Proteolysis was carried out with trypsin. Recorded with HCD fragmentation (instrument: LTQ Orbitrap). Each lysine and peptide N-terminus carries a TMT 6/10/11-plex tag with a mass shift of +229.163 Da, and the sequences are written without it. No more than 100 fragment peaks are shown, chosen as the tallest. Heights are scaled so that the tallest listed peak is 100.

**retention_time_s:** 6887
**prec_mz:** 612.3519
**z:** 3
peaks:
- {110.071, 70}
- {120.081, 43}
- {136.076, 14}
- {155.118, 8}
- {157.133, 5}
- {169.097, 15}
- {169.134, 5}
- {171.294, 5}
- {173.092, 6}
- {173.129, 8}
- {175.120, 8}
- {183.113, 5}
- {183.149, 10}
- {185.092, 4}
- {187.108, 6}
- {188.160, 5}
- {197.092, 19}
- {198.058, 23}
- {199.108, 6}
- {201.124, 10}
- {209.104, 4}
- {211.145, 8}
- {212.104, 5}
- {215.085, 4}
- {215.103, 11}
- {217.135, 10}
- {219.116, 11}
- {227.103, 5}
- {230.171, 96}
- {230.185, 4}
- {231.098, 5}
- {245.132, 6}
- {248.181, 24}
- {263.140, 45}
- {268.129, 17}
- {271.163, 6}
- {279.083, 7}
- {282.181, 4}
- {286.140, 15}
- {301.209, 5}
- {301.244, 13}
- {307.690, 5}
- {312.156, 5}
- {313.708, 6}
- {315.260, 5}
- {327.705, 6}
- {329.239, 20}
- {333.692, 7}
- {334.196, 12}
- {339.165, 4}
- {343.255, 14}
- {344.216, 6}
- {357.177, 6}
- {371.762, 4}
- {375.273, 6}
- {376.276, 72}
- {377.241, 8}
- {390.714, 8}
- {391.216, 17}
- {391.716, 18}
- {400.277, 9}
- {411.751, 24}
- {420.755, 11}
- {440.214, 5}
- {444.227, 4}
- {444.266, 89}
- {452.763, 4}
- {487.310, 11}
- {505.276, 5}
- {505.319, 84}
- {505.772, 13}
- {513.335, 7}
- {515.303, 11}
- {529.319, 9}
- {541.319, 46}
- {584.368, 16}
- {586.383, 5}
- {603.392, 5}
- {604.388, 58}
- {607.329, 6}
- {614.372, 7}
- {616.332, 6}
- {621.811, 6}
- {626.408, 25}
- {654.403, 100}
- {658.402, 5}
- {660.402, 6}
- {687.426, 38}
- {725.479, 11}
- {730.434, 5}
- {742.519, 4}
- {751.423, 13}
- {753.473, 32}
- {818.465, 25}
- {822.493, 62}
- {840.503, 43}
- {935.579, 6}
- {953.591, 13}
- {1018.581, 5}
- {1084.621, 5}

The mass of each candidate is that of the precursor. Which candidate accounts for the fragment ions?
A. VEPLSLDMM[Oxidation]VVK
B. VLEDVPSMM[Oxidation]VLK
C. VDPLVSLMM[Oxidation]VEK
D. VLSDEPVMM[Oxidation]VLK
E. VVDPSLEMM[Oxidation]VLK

C
Number of matched b and y ions: 2 for A, 2 for B, 12 for C, 2 for D and 3 for E.

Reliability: firm, 99%
Fragment ions: 376.276 is y1+; 505.319 is y2+; 604.388 is y3+; 751.423 is y4+; 329.239 is b1+; 444.266 is b2+; 541.319 is b3+; 654.403 is b4+; 753.473 is b5+; 840.503 is b6+; 953.591 is b7+; 1084.621 is b8+; 487.310 is y2-H2O+; 687.426 is y4-CH4SO+; 818.465 is y5-CH4SO+; 1018.581 is y7-CH4SO+; 822.493 is b6-H2O+; 935.579 is b7-H2O+; 301.244 is a1+; 626.408 is a4+; 725.479 is a5+; 169.097 is int VS-H2O; 173.129 is int SL-CO; 183.113 is int SL-H2O; 183.149 is int PL-CO; 187.108 is int VS; 201.124 is int SL; 211.145 is int PL; 217.135 is int LM-CO; 245.132 is int LM; 279.083 is int MM[Oxidation]; 230.171 is whole tag